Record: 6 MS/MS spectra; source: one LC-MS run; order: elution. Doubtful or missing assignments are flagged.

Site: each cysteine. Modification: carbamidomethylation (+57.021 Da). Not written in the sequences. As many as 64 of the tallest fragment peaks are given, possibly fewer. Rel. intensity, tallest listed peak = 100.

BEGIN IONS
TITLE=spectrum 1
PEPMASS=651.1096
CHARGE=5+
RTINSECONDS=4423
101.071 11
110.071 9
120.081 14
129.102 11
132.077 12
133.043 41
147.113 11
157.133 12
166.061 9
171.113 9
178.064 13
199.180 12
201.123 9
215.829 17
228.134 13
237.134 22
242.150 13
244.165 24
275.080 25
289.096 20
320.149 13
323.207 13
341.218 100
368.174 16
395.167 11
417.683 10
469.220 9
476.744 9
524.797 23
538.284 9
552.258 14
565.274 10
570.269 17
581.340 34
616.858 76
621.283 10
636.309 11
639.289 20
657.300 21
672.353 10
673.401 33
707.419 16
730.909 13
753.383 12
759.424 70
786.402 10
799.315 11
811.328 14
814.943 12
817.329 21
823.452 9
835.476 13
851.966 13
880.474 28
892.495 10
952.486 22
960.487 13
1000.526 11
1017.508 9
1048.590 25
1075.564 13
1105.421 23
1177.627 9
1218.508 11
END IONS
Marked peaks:
  147.113 y1 +K
  244.165 y2 +P
  341.218 y3 +P
  171.113 y3(2+)
  237.134 b2 +VH
  368.174 b3 +M
  469.220 b4 +T
  570.269 b5 +T
  657.300 b6 +S
  817.329 b7 +C
  1105.421 b9 +CQ
  1218.508 b10 +I
  129.102 y1-H2O
  323.207 y3-H2O
  552.258 b5-H2O
  639.289 b6-H2O
  320.149 b6-H2O(2+)
  799.315 b7-H2O
  275.080 int CGG
  101.071 immonium Q
  110.071 immonium H
  133.043 immonium C(cam)
Putative peptide: VHMTTSCCQINCGGQGDIAIN[Deamidated]VQHVKPPK as its M+1 isotope - 35%; VHMTTSCCQIN[Deamidated]CGGQGDIAINVQHVKPPK as its M+1 isotope - 30%; VHMTTSCCQINCGGQGDIAINVQ[Deamidated]HVKPPK as its M+1 isotope - 10%; VHMTTSCCQINCGGQ[Deamidated]GDIAINVQHVKPPK as its M+1 isotope - 10%

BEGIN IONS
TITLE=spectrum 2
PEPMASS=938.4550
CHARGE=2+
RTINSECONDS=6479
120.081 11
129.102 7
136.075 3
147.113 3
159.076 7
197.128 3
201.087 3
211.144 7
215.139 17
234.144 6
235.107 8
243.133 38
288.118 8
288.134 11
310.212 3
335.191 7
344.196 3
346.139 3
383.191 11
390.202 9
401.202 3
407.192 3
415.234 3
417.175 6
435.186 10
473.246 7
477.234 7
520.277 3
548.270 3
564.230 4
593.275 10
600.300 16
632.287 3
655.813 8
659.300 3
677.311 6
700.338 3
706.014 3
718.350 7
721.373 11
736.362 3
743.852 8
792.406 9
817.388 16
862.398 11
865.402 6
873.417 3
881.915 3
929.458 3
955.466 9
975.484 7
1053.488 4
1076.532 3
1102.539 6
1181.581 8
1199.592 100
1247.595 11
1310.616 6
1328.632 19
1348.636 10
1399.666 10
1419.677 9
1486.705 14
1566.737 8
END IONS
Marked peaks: none made
Putative peptide: not identified

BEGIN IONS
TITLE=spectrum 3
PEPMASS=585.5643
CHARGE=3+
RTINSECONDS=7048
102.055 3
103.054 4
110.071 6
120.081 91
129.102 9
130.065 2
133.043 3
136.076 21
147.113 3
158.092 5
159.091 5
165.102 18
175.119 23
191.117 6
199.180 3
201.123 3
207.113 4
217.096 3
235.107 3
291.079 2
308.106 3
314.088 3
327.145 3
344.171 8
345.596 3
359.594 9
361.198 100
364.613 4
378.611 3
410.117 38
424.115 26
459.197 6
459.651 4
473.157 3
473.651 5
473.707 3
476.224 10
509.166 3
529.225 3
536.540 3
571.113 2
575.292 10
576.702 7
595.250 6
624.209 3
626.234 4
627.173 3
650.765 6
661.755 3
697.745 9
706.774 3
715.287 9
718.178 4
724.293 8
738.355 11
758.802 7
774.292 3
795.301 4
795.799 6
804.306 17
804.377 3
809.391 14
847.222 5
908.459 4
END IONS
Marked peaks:
  175.119 y1 +R
  361.198 y2 +W
  476.224 y3 +D
  575.292 y4 +V
  738.355 y5 +Y
  809.391 y6 +A
  908.459 y7 +V
  724.293 y11(2+)
  804.306 y12(2+) +C
  536.540 y12(3+)
  308.106 b2 +FC
  718.178 b5 +EE[Cation:Ca]N
  847.222 b6 +E
  158.092 y1-NH3
  344.171 y2-NH3
  459.197 y3-NH3
  650.765 y10-H2O(2+)
  715.287 y11-H2O(2+)
  795.301 y12-H2O(2+)
  795.799 y12-NH3(2+)
  207.113 int AY-CO
  235.107 int AY
  571.113 int CEE[Cation:Ca]N
  102.055 immonium E
  120.081 immonium F
  133.043 immonium C(cam)
  136.076 immonium Y
  159.091 immonium W
Putative peptide: FCEENEVAYVDWR, carrying a calcium ion in place of two protons (+37.947 Da) at an undetermined site - 90%

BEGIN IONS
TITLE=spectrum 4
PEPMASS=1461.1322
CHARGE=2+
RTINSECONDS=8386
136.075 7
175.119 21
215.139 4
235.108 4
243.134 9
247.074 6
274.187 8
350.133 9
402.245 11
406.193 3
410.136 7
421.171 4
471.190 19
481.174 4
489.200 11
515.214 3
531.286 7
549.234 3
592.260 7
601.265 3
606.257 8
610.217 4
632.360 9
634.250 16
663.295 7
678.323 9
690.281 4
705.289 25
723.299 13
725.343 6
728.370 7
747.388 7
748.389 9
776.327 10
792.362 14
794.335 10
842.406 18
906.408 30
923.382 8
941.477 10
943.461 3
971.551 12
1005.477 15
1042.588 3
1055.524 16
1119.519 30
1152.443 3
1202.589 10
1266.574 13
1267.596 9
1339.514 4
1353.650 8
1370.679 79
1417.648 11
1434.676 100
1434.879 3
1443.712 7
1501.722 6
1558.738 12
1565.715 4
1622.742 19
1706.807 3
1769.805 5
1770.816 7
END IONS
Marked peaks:
  175.119 y1 +R
  274.187 y2 +V
  402.245 y3 +Q
  531.286 y4 +E
  678.323 y5 +M[Oxidation]
  792.362 y6 +N
  906.408 y7 +N
  1005.477 y8 +V
  1119.519 y9 +N
  1434.676 y12 +PAF
  1565.715 y13 +M
  1622.742 y14 +G
  1769.805 y15 +F
  243.134 b2 +EL
  489.200 b4 +MD
  723.299 b6 +YA
  794.335 b7 +A
  923.382 b8 +E
  1152.443 b10 +NS[Formyl]
  728.370 y6-CH4SO
  842.406 y7-CH4SO
  941.477 y8-CH4SO
  1055.524 y9-CH4SO
  1202.589 y10-CH4SO
  1370.679 y12-CH4SO
  1417.648 y12-NH3
  1501.722 y13-CH4SO
  1558.738 y14-CH4SO
  471.190 b4-H2O
  634.250 b5-H2O
  705.289 b6-H2O
  776.327 b7-H2O
  1339.514 b12-NH3
  215.139 a2
  235.108 int YA
  247.074 int MD
  350.133 int DYA
  410.136 int MDY
  421.171 int DYAA
  481.174 int MDYA
  136.075 immonium Y
  1770.816 y15 13C
Putative peptide: ELMDYAAENS[Formyl]FGMPAFNVNNM[Oxidation]EQVR - 90%

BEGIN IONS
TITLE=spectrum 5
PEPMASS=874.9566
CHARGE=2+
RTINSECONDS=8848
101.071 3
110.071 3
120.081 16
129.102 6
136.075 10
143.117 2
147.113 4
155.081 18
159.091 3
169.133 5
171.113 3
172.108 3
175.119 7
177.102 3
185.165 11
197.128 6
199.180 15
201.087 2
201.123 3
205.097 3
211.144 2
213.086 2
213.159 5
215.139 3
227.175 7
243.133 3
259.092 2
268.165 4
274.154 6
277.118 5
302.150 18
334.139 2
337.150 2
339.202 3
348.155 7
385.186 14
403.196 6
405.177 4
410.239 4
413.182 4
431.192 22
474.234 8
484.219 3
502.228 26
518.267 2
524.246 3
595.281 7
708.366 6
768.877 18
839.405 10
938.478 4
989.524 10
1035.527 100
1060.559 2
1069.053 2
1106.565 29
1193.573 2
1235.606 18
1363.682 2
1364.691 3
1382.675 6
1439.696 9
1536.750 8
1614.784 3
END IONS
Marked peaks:
  175.119 y1 +R
  524.246 y4 +YS[Formyl]A
  595.281 y5 +A
  708.366 y6 +L
  839.405 y7 +M
  938.478 y8 +V
  1035.527 y9 +P
  518.267 y9(2+)
  1106.565 y10 +A
  1235.606 y11 +E
  1382.675 y12 +F
  1439.696 y13 +G
  1536.750 y14 +P
  768.877 y14(2+)
  213.159 b2 +LV
  185.165 a2
  155.081 int PG
  169.133 int VP-CO
  177.102 int GF-CO
  197.128 int VP
  201.087 int EA
  205.097 int GF
  268.165 int APV
  277.118 int FE
  302.150 int PGF
  334.139 int GFE
  348.155 int FEA
  405.177 int GFEA
  431.192 int PGFE
  502.228 int PGFEA
  120.081 immonium F
  136.075 immonium Y
Putative peptide: LVPGFEAPVMLAYS[Formyl]AR - 80%; another sequence or form - 20%

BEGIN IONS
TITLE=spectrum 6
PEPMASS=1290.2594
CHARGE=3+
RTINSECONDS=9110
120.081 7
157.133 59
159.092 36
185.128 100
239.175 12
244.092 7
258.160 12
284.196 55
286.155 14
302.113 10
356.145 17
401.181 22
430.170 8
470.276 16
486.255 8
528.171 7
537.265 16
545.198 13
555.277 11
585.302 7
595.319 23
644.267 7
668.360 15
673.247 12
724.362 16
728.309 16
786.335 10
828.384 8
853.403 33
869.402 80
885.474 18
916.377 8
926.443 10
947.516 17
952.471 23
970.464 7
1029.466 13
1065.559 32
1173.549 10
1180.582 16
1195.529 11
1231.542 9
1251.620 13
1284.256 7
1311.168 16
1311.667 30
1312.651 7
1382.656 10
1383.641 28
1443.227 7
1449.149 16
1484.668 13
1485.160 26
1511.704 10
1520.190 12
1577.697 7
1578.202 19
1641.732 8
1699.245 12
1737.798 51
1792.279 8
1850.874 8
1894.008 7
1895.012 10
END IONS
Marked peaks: none made
Putative peptide: not identified

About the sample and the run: The enzyme used for digestion was trypsin.